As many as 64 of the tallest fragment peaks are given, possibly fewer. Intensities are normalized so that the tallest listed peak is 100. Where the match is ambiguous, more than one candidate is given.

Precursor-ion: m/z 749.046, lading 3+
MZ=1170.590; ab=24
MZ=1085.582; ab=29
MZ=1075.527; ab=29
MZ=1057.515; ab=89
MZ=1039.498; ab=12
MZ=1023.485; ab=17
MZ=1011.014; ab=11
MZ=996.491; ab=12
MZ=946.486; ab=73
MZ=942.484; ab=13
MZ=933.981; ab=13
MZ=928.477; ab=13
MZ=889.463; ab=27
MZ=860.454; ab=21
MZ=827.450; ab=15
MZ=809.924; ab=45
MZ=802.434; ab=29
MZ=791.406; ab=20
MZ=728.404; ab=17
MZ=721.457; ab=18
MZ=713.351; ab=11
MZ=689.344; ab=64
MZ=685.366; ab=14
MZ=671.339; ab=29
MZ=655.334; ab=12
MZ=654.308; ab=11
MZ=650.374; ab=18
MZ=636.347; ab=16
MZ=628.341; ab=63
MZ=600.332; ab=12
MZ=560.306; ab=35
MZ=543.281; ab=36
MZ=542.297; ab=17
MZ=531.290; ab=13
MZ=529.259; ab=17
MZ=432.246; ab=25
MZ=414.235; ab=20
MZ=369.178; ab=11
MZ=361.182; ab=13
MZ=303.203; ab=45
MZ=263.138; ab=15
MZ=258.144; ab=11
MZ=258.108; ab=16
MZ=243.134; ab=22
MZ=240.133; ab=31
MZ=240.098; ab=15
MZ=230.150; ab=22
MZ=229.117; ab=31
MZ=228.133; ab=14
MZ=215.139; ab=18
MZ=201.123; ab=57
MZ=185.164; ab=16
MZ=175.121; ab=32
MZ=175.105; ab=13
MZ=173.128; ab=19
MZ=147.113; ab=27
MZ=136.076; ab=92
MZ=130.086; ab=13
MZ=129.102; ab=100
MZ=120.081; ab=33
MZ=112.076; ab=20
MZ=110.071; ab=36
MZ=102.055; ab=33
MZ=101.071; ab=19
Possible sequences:
1) TKLEQQVDDLEGSLEQEK(+27.99)K	0.90
Modified residues: formylation on K18
Formula: C94H157N25O38
Calculated monoisotopic mass: 2244.1121 Da
Share of listed intensity explained: 64%
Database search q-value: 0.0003
Measured neutral mass: 2244.116 Da
Assigned peaks:
MZ=1170.590; ab=24; annotation=b10
MZ=1085.582; ab=29; annotation=n/a
MZ=1075.527; ab=29; annotation=y9
MZ=1057.515; ab=89; annotation=b9
MZ=1039.498; ab=12; annotation=b9-H2O
MZ=1023.485; ab=17; annotation=n/a
MZ=1011.014; ab=11; annotation=n/a
MZ=996.491; ab=12; annotation=n/a
MZ=946.486; ab=73; annotation=y8
MZ=942.484; ab=13; annotation=b8
MZ=933.981; ab=13; annotation=n/a
MZ=928.477; ab=13; annotation=y8-H2O
MZ=889.463; ab=27; annotation=y7
MZ=860.454; ab=21; annotation=n/a
MZ=827.450; ab=15; annotation=b7
MZ=809.924; ab=45; annotation=n/a
MZ=802.434; ab=29; annotation=y6
MZ=791.406; ab=20; annotation=n/a
MZ=728.404; ab=17; annotation=b6
MZ=721.457; ab=18; annotation=n/a
MZ=713.351; ab=11; annotation=b13-H2O(2+)
MZ=689.344; ab=64; annotation=y5
MZ=685.366; ab=14; annotation=n/a
MZ=671.339; ab=29; annotation=y5-H2O
MZ=655.334; ab=12; annotation=n/a
MZ=654.308; ab=11; annotation=n/a
MZ=650.374; ab=18; annotation=n/a
MZ=636.347; ab=16; annotation=n/a
MZ=628.341; ab=63; annotation=n/a
MZ=600.332; ab=12; annotation=b5
MZ=560.306; ab=35; annotation=y4
MZ=543.281; ab=36; annotation=y4-NH3
MZ=542.297; ab=17; annotation=y4-H2O
MZ=531.290; ab=13; annotation=n/a
MZ=529.259; ab=17; annotation=b9(2+)
MZ=432.246; ab=25; annotation=y3
MZ=414.235; ab=20; annotation=b7(2+)
MZ=369.178; ab=11; annotation=n/a
MZ=361.182; ab=13; annotation=n/a
MZ=303.203; ab=45; annotation=y2
MZ=263.138; ab=15; annotation=n/a
MZ=258.144; ab=11; annotation=internal GSL
MZ=258.108; ab=16; annotation=internal EQ
MZ=243.134; ab=22; annotation=internal LE
MZ=240.133; ab=31; annotation=internal GSL-H2O
MZ=240.098; ab=15; annotation=internal EQ-H2O
MZ=230.150; ab=22; annotation=b2
MZ=229.117; ab=31; annotation=internal DL
MZ=228.133; ab=14; annotation=internal QV
MZ=215.139; ab=18; annotation=internal LE-CO
MZ=201.123; ab=57; annotation=internal SL
MZ=185.164; ab=16; annotation=n/a
MZ=175.121; ab=32; annotation=n/a
MZ=175.105; ab=13; annotation=n/a
MZ=173.128; ab=19; annotation=internal SL-CO
MZ=147.113; ab=27; annotation=y1
MZ=136.076; ab=92; annotation=n/a
MZ=130.086; ab=13; annotation=y1-NH3
MZ=129.102; ab=100; annotation=y1-H2O
MZ=120.081; ab=33; annotation=n/a
MZ=112.076; ab=20; annotation=n/a
MZ=110.071; ab=36; annotation=n/a
MZ=102.055; ab=33; annotation=imm(E)
MZ=101.071; ab=19; annotation=imm(Q)

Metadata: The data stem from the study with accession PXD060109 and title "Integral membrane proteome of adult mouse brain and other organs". Species: Mus musculus. Label-free quantitative proteomics of integral membrane fractions from brain and other organs of adult wild-type mice, used to compare the abundance of calcium transport systems (PMCA, NCX, SERCA) across tissues. There is one run per tissue. Conditions of this sample: genotype: wild type; material: skeletal muscle; extract: integral membrane fraction (carbonate-extracted); time: adult. For digestion, trypsin was used.